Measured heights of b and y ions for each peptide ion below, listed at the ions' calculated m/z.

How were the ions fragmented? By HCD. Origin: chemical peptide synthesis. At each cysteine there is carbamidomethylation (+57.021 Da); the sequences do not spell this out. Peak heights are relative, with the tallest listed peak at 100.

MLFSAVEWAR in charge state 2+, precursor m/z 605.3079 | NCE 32
175.119 8 "y1"
245.132 44 "b2"
246.156 3 "y2"
392.200 6 "b3"
432.235 16 "y3"
483.246 1 "y8++"
561.278 22 "y4"
660.346 30 "y5"
731.383 33 "y6"
818.416 73 "y7"
965.484 100 "y8"
1078.568 10 "y9"

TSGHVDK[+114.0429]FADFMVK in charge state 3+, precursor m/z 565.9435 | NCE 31
147.113 35 "y1"
189.087 17 "b2"
246.181 30 "y2"
377.222 16 "y3"
383.167 20 "b4"
420.204 13 "b7++"
429.215 8 "y7++"
482.236 20 "b5"
493.738 11 "b8++"
524.290 37 "y4"
529.257 6 "b9++"
550.284 9 "y8++"
586.770 4 "b10++"
597.263 32 "b6"
607.797 3 "y9++"
639.317 58 "y5"
660.304 6 "b11++"
710.354 100 "y6"
725.861 25 "y11++"
754.372 30 "y12++"
797.888 37 "y13++"
839.401 13 "b7"
857.423 43 "y7"
986.469 5 "b8"
1099.560 3 "y8"
1214.587 6 "y9"
1313.656 5 "y10"

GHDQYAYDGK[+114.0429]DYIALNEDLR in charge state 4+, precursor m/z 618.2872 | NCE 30
175.119 9 "y1"
195.088 10 "b2"
288.203 50 "y2"
301.122 1 "b5++"
310.115 7 "b3"
323.661 3 "y5++"
336.640 4 "b6++"
380.203 5 "y6++"
403.230 14 "y3"
415.722 2 "y7++"
418.172 1 "b7++"
438.173 17 "b4"
532.273 23 "y4"
601.237 33 "b5"
625.265 3 "b10++"
646.315 100 "y5"
672.274 54 "b6"
682.779 16 "b11++"
732.378 2 "y11++"
759.400 44 "y6"
760.889 3 "y12++"
764.310 27 "b12++"
820.852 12 "b13++"
830.437 53 "y7"
835.337 21 "b7"
856.371 17 "b14++"
899.934 3 "y14++"
943.521 6 "y8"
950.364 11 "b8"
1007.385 3 "b9"
1106.584 3 "y9"
1221.611 4 "y10"
1249.523 1 "b10"

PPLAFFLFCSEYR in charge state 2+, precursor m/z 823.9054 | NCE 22
175.119 10 "y1"
308.197 14 "b3"
338.182 100 "y2"
379.234 57 "b4"
526.302 58 "b5"
673.371 46 "b6"
714.288 16 "y5"
775.379 90 "y12++"
786.455 38 "b7"
861.356 63 "y6"
974.440 53 "y7"
1121.508 65 "y8"
1268.577 47 "y9"
1309.629 55 "b11"
1339.614 15 "y10"
1549.751 12 "y12"

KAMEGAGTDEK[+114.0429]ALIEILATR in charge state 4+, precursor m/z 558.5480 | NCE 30
175.119 11 "y1"
200.139 2 "b2"
230.648 11 "y4++"
276.167 15 "y2"
287.190 5 "y5++"
331.180 6 "b3"
347.204 85 "y3"
408.253 1 "y7++"
460.222 8 "b4"
460.288 100 "y4"
517.244 5 "b5"
573.372 57 "y5"
588.281 20 "b6"
616.782 5 "b11++"
621.382 3 "y10++"
645.302 8 "b7"
652.301 22 "b12++"
702.414 54 "y6"
708.843 48 "b13++"
746.350 7 "b8"
765.385 22 "b14++"
815.499 8 "y7"
829.906 30 "b15++"
861.377 8 "b9"
886.448 7 "b16++"
990.420 8 "b10"
999.620 2 "y9"
1232.558 2 "b11"
1303.595 1 "b12"

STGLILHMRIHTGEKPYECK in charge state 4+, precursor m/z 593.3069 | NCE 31
147.113 30 "y1"
189.087 42 "b2"
246.108 8 "b3"
307.143 37 "y2"
348.655 23 "y5++"
359.193 10 "b4"
436.186 7 "y3"
454.255 5 "b12+++"
550.269 7 "y13+++"
556.258 15 "y9++"
595.956 43 "y14+++"
633.650 42 "y15+++"
671.345 53 "y16+++"
681.330 17 "y11++"
696.302 42 "y5"
709.040 15 "y17+++"
728.047 100 "y18+++"
759.380 10 "y12++"
761.729 10 "y19+++"
773.912 5 "b14++"
824.900 22 "y13++"
893.430 38 "y14++"
949.972 18 "y15++"
1010.461 7 "y8"
1091.567 7 "y18++"
1111.509 7 "y9"
1259.704 7 "b11"

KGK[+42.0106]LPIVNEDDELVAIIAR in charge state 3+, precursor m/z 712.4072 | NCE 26
175.119 10 "y1"
246.156 14 "y2"
283.687 3 "b5++"
356.229 7 "b3"
359.240 27 "y3"
469.313 38 "b4"
472.324 36 "y4"
511.306 9 "b9++"
543.361 100 "y5"
568.819 2 "b10++"
626.333 12 "b11++"
642.430 95 "y6"
679.450 36 "b6"
690.854 51 "b12++"
747.396 29 "b13++"
755.514 36 "y7"
778.519 46 "b7"
796.930 14 "b14++"
832.449 13 "b15++"
833.954 3 "y15++"
884.556 8 "y8"
892.561 11 "b8"
999.583 18 "y9"
1021.604 6 "b9"
1114.610 14 "y10"
1136.631 7 "b10"
1243.653 6 "y11"
1251.658 4 "b11"
1357.696 6 "y12"
1380.701 22 "b12"
1493.785 8 "b13"

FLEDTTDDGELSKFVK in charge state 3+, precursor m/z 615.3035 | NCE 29
147.113 10 "y1"
246.181 5 "y2"
261.160 30 "b2"
361.234 2 "y6++"
390.202 3 "b3"
393.250 7 "y3"
454.266 5 "y8++"
505.229 1 "b4"
511.779 6 "y9++"
521.345 3 "y4"
569.293 6 "y10++"
606.277 1 "b5"
608.377 10 "y5"
619.817 13 "y11++"
670.341 24 "y12++"
721.461 10 "y6"
727.854 35 "y13++"
792.375 100 "y14++"
848.917 24 "y15++"
850.503 2 "y7"
907.525 12 "y8"
1022.552 10 "y9"
1137.579 11 "y10"
1238.626 8 "y11"
1339.674 2 "y12"